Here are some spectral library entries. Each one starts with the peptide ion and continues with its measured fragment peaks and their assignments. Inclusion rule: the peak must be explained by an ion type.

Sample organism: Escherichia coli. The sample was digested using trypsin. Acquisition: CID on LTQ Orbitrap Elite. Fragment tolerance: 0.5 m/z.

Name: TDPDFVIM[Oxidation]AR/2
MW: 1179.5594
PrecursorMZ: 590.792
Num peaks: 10
217.0 223 b2+
246.0 137 y2+
393.3 423 y3+
482.7 999 y8++
488.2 160 y4-H2O+
506.3 353 y4+
576.0 447 b5+
605.3 517 y5+
675.5 442 b6+
964.5 529 y8+
Assignment confidence: very high, 99%

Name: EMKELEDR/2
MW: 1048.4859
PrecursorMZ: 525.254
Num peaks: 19
157.0 35 y1-H2O+
175.0 280 y1+
290.0 486 y2+
389.3 23 b3+
419.2 147 y3+
500.1 72 b4-H2O+
514.2 24 y4-H2O+
516.3 999 precursor-H2O++
532.2 162 y4+
533.3 33 y4+ isotope
613.2 25 b5-H2O+
643.3 71 y5-H2O+
661.4 252 y5+
662.4 93 y5+ isotope
742.4 126 b6-H2O+
760.3 50 b6+
789.3 36 y6+
857.4 37 b7-H2O+
858.3 46 b7-NH3+
Assignment confidence: very high, 99%

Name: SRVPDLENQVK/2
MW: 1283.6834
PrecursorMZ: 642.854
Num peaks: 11
226.9 391 b2-NH3+
246.0 200 y2+
315.3 140 a3+
325.1 216 b3-H2O+
538.2 152 b5-NH3+
555.1 999 b5+
668.4 367 b6+
730.2 616 y6+
731.2 383 y6+ isotope
1138.5 743 b10+
1139.6 258 b10+ isotope
Assignment confidence: very high, 98%

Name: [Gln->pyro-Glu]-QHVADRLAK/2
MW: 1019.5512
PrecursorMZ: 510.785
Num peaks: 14
146.9 129 y1+
200.9 103 y2-NH3+ or b4-H2O++
218.1 32 y2+
221.0 624 a2+
249.0 999 b2+
348.0 150 b3+
419.1 57 b4+
487.3 93 y4+
534.1 70 b5+
602.3 57 y5+
673.3 86 y6+
690.1 29 b6+
803.3 35 b7+
874.4 44 b8+
Assignment confidence: very high, 99%

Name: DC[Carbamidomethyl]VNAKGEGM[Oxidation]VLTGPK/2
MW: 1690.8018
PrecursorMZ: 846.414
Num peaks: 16
461.2 446 a4+
472.2 275 b4-NH3+
515.3 425 y5+
560.1 779 b5+
660.2 277 a6+
671.3 735 b6-NH3+
727.3 303 b7-H2O+
745.5 264 b7+
818.3 791 y8+
819.3 217 y8+ isotope
874.3 284 b8+
1004.4 226 y10+
1132.6 999 y11+
1203.6 331 y12+
1391.7 510 b13+
1430.7 223 b14-H2O+
Assignment confidence: very high, 99%